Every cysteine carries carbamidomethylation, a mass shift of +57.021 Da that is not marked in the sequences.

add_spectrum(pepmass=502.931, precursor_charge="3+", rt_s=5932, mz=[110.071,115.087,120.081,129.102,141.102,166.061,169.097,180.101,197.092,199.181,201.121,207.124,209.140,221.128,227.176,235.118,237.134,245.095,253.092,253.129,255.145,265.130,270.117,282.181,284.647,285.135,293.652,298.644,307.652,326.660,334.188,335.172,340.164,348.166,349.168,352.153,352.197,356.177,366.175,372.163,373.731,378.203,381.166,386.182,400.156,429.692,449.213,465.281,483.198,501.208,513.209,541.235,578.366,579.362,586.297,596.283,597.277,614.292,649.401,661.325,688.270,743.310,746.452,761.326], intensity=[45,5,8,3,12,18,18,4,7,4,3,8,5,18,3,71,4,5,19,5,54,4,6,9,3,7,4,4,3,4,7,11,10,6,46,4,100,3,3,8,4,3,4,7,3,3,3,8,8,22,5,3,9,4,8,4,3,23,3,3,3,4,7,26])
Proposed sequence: TFHDLM(+15.99)PAILPHV
Chance of being right: 99%
Runners-up: nothing close
Modified residues: oxidation on M6
Calculated monoisotopic mass: 1505.7701 Da
Matched intensity: 76%
Bond coverage: 9 of 12
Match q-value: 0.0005
Precursor neutral mass: 1505.771 Da
Residues the ladder does not order: T1-H3, H12-V13
Assignments: 255.145 y2, 352.197 y3, 465.281 y4, 578.366 y5, 649.401 y6, 746.452 y7, 373.731 y7^2+, 386.182 b3, 501.208 b4, 614.292 b5, 307.652 b5^2+, 761.326 b6, 381.166 b6^2+, 429.692 b7^2+, 237.134 y2-H2O, 334.188 y3-H2O, 483.198 b4-H2O, 596.283 b5-H2O, 298.644 b5-H2O^2+, 743.310 b6-H2O, 372.163 b6-H2O^2+, 221.128 a2, 586.297 a5, 141.102 int(PA-CO), 169.097 int(PA), 199.181 int(IL-CO), 207.124 int(PH-CO), 227.176 int(IL), 235.118 int(PH), 245.095 int(M(+15.99)P), 253.092 int(HD), 282.181 int(PAI), 285.135 int(FH), 366.175 int(HDL), 513.209 int(HDLM(+15.99)), 110.071 H immonium, 120.081 F immonium

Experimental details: Digestion protease: trypsin. Run on Q Exactive, fragmented with HCD.